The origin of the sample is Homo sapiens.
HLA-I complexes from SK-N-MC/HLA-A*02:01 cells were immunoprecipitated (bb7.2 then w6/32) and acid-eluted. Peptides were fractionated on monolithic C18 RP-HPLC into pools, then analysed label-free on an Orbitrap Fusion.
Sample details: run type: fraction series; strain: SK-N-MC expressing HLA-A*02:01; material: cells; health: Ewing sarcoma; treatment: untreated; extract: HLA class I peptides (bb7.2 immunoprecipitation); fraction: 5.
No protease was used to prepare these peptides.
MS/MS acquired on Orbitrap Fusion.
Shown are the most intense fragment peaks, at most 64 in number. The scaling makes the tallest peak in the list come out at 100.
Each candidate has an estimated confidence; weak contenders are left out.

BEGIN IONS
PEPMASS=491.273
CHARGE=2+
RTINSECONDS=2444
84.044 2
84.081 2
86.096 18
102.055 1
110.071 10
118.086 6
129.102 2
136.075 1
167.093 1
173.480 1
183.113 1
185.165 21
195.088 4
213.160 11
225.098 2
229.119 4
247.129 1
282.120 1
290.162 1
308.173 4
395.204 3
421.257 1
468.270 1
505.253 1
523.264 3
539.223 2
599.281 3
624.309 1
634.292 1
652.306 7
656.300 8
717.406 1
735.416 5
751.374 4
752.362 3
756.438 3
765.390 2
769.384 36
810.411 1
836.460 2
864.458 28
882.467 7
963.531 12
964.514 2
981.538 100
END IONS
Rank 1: VLLGHSQEV, probability 99%
Modifications: none | Calculated monoisotopic mass: 980.5291 Da | Intensity explained: 87% | Protein match: Denticleless protein homolog (DTL, Q9NZJ0) | Species: Homo sapiens | Measured neutral mass: 980.531 Da
Peaks accounted for:
  84.044 E-H2O immonium
  86.096 L/I immonium
  102.055 E immonium
  110.071 H immonium
  118.086 y1
  167.093 GH-CO internal
  185.165 a2
  195.088 GH internal
  213.160 b2
  225.098 HS internal
  229.119 y2-H2O
  247.129 y2
  282.120 GHS internal
  308.173 LGH internal
  395.204 LGHS internal
  421.257 LLGH internal
  599.281 y5
  656.300 y6
  717.406 b7-H2O
  735.416 b7
  751.374 y7-H2O
  752.362 y7-NH3
  769.384 y7
  836.460 a8
  864.458 b8
  882.467 y8
  981.538 precursor